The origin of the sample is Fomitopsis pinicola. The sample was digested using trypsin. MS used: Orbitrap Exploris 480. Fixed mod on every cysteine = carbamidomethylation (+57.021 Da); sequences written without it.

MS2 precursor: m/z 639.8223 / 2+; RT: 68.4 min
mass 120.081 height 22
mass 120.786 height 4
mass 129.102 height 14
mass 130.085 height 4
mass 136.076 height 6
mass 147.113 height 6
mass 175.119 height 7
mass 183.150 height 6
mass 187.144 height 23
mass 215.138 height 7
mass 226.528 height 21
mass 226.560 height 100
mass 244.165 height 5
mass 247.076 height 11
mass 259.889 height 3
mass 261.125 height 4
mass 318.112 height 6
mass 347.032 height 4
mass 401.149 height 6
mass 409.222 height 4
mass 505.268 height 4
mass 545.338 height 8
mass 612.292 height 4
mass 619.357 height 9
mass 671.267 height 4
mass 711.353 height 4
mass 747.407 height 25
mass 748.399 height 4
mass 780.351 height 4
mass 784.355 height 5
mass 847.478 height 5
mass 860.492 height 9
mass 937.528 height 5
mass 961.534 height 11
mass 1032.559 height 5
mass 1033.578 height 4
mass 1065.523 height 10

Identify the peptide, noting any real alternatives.
MDATISDLVTGR [99%]

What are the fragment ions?
175.119 (y1), 545.338 (y5), 747.407 (y7), 860.492 (y8), 961.534 (y9), 1032.559 (y10), 247.076 (b2), 318.112 (b3), 401.149 (b4-H2O)

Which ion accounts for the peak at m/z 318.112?
The ion at m/z 318.112 is b3, corresponding to the first 3 residues (MDA), charge 1+.

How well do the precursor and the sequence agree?
Error in ppm: +1.2 (calculated m/z 639.8216).